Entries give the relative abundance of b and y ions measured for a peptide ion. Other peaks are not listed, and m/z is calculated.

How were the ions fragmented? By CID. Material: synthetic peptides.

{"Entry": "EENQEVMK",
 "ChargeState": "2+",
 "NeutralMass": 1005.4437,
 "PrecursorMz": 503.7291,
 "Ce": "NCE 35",
 "mz_values": [147.113, 253.636, 259.092, 278.153, 317.665, 373.135, 374.687, 377.222, 439.208, 506.264, 630.237, 634.323, 729.305, 748.366, 860.345, 877.408],
 "intensity_values": [24, 6, 14, 100, 4, 38, 35, 63, 25, 2, 12, 37, 10, 34, 37, 65],
 "assignment": ["y1", "y4²⁺", "b2", "y2", "y5²⁺", "b3", "y6²⁺", "y3", "y7²⁺", "y4", "b5", "y5", "b6", "y6", "b7", "y7"]}

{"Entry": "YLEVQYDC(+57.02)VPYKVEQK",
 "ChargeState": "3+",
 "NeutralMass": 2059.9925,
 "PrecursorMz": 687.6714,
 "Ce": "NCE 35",
 "mz_values": [275.171, 277.155, 316.192, 404.214, 406.197, 446.250, 495.785, 503.282, 505.266, 575.800, 631.377, 633.324, 714.845, 778.874, 779.866, 796.388, 828.409, 829.400, 891.493, 892.930, 893.921, 911.415, 949.472, 957.951, 1170.514],
 "intensity_values": [1, 10, 2, 2, 7, 6, 3, 1, 7, 3, 6, 19, 14, 35, 8, 3, 40, 7, 4, 100, 20, 2, 8, 1, 1],
 "assignment": ["y2", "b2", "y5²⁺", "y3", "b3", "y7²⁺", "y8²⁺", "y4", "b4", "y9²⁺", "y5", "b5", "y11²⁺", "y12²⁺", "b12²⁺", "b6", "y13²⁺", "b13²⁺", "y7", "y14²⁺", "b14²⁺", "b7", "y15²⁺", "b15²⁺", "b9"]}

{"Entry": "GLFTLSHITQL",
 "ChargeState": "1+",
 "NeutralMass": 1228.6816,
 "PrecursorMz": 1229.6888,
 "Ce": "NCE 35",
 "mz_values": [611.351, 698.383, 756.404, 811.467, 869.488, 912.515, 970.536, 1059.583, 1098.594],
 "intensity_values": [9, 10, 27, 2, 100, 3, 27, 4, 54],
 "assignment": ["y5", "y6", "b7", "y7", "b8", "y8", "b9", "y9", "b10"]}

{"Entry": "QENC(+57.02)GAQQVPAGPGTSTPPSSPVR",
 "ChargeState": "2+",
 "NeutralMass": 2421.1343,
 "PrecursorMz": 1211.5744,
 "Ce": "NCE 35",
 "mz_values": [642.357, 739.410, 840.457, 881.958, 916.358, 927.489, 1015.426, 1083.024, 1182.611, 1183.516, 1239.633, 1240.537, 1310.670, 1407.723, 1495.659, 1506.791, 1582.691, 1634.850, 1683.739, 1762.908],
 "intensity_values": [1, 15, 3, 2, 1, 3, 17, 2, 8, 6, 11, 4, 1, 100, 1, 7, 1, 3, 5, 2],
 "assignment": ["y6", "y7", "y8", "y18²⁺", "b8", "y9", "b9", "y22²⁺", "y12", "b11", "y13", "b12", "y14", "y15", "b15", "y16", "b16", "y17", "b17", "y18"]}

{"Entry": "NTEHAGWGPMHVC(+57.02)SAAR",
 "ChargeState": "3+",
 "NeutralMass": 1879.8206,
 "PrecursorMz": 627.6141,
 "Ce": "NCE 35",
 "mz_values": [216.098, 317.193, 332.166, 345.140, 400.695, 404.225, 466.215, 475.709, 482.199, 514.742, 543.253, 553.237, 564.256, 609.759, 610.258, 636.292, 659.293, 663.324, 664.803, 700.322, 739.309, 768.851, 782.825, 796.337, 800.383, 818.343, 833.372, 853.359, 883.896, 931.424, 1028.476, 1081.452, 1085.498, 1328.599],
 "intensity_values": [4, 2, 2, 2, 21, 5, 3, 2, 10, 19, 50, 17, 40, 28, 43, 12, 11, 34, 100, 78, 2, 73, 1, 9, 16, 3, 30, 10, 2, 2, 3, 8, 3, 2],
 "assignment": ["b2", "y3", "y6²⁺", "b3", "y7²⁺", "y4", "y8²⁺", "b9²⁺", "b4", "y9²⁺", "y10²⁺", "b5", "y5", "b11²⁺", "b6", "y11²⁺", "b12²⁺", "y6", "y12²⁺", "y13²⁺", "b13²⁺", "y14²⁺", "b14²⁺", "b7", "y7", "b15²⁺", "y15²⁺", "b8", "y16²⁺", "y8", "y9", "b10", "y10", "y12"]}

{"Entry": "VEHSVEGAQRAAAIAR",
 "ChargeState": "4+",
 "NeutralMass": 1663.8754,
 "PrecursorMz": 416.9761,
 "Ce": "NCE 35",
 "mz_values": [175.119, 180.124, 183.592, 215.642, 227.108, 229.118, 246.156, 251.161, 276.642, 286.679, 309.854, 328.861, 341.164, 359.240, 364.730, 366.177, 369.674, 371.876, 388.863, 405.193, 428.759, 430.277, 436.221, 453.209, 464.278, 469.222, 473.916, 479.595, 492.789, 497.595, 501.314, 522.610, 547.273, 552.278, 557.310, 572.352, 582.791, 606.844, 618.310, 650.360, 653.829, 681.320, 710.371, 738.342],
 "intensity_values": [2, 3, 1, 2, 1, 3, 11, 2, 7, 2, 5, 9, 33, 13, 11, 10, 5, 5, 8, 11, 49, 16, 3, 7, 17, 1, 5, 8, 100, 1, 4, 29, 2, 11, 44, 2, 12, 1, 12, 2, 15, 7, 1, 2],
 "assignment": ["y1", "y3²⁺", "b3²⁺", "y4²⁺", "b4²⁺", "b2", "y2", "y5²⁺", "b5²⁺", "y6²⁺", "y9³⁺", "y10³⁺", "b6²⁺", "y3", "y7²⁺", "b3", "b7²⁺", "y11³⁺", "b11³⁺", "b8²⁺", "y8²⁺", "y4", "b13³⁺", "b4", "y9²⁺", "b9²⁺", "b14³⁺", "y14³⁺", "y10²⁺", "b15³⁺", "y5", "y15³⁺", "b10²⁺", "b5", "y11²⁺", "y6", "b11²⁺", "y12²⁺", "b12²⁺", "y13²⁺", "b13²⁺", "b6", "b14²⁺", "b7"]}